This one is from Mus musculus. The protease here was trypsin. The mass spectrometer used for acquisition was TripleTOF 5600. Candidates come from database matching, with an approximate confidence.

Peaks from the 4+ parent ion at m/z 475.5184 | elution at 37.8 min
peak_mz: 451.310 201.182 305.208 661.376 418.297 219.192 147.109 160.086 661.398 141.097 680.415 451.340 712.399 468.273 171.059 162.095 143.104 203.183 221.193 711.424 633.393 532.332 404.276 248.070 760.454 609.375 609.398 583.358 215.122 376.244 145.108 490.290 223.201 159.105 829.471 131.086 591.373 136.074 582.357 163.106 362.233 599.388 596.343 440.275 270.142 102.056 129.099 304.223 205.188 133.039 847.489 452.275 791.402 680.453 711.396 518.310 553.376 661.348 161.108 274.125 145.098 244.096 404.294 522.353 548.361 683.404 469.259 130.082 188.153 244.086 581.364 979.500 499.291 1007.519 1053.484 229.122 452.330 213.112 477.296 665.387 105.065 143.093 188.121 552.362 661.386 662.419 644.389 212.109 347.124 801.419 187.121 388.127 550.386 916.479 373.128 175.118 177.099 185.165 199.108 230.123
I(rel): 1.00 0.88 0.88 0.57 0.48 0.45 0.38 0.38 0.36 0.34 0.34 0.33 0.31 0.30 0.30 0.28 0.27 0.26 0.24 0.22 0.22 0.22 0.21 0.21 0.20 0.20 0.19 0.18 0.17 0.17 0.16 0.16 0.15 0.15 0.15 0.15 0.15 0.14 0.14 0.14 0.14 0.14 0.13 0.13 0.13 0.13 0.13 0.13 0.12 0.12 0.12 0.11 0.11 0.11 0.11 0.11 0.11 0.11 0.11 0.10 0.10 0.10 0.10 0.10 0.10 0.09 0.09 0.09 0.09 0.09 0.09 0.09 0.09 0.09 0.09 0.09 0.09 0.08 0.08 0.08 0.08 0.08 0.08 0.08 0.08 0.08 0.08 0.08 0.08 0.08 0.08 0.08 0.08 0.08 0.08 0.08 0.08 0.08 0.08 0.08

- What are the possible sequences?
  {"[+304.2054]-LGGEVSC[+57.0215]LVAGTK[+304.2054]": "fairly confident"}

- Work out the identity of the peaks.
  y(1) 451.31, y(2) 552.36, y(3) 609.40, y(4) 680.42, b(1) 418.30, b(3) 532.33, b(4) 661.39, b(5) 760.45, b(6) 847.49, b(7) 1007.52, y(3)-H2O 591.37, y(4)-H2O 662.42, b(6)-H2O 829.47, a(4) 633.39, imm E 102.06

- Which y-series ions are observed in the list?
  y1, y2, y3 and y4.